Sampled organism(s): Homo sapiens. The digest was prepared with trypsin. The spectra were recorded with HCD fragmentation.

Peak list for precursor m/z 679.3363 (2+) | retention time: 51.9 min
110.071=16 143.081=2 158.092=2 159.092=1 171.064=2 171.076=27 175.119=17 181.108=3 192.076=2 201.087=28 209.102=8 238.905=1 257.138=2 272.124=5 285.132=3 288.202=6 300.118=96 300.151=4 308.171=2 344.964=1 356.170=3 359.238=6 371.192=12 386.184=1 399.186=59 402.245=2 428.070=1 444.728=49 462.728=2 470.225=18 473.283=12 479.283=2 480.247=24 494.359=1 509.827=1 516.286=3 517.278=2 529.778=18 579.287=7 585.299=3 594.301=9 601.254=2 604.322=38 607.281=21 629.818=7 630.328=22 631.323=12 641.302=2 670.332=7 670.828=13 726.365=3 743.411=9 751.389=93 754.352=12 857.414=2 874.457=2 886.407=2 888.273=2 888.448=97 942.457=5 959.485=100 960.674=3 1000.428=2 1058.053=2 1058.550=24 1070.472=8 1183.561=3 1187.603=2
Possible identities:
#1 [Acetyl]-GAEVAHFMNALR | confident
Modified residues: acetylation on the N-terminus
Molecular formula: C59H92N18O17S
Theoretical neutral mass: 1356.6609 Da
Error: -2.1 ppm
Backbone bonds with an ion: 11 of 11
Source protein: 5'-nucleotidase (NT5E, P21589)
Protein positions: 98-109
Taxon: Homo sapiens
Order taken from the database: none
Identified fragments:
- 110.071: imm H
- 143.081: a2
- 158.092: y1-17
- 171.076: b2
- 175.119: y1
- 181.108: int. AH-28
- 201.087: int. AE
- 209.102: int. AH
- 257.138: int. HF-28
- 272.124: a3
- 285.132: int. HF
- 288.202: y2
- 300.118: b3
- 308.171: int. VAH
- 356.170: int. AHF
- 359.238: y3
- 371.192: a4
- 399.186: b4
- 444.728: y7^2+
- 470.225: b5
- 473.283: y4
- 480.247: y8^2+
- 529.778: y9^2+
- 579.287: a6
- 585.299: y10-18^2+
- 594.301: y10^2+
- 604.322: y5
- 607.281: b6
- 629.818: y11^2+
- 670.332: precursor-18^2+
- 670.828: precursor-17^2+
- 751.389: y6
- 754.352: b7
- 888.448: y7
- 942.457: y8-17
- 959.485: y8
- 1058.550: y9
- 1070.472: b10
- 1183.561: b11
- 1187.603: y10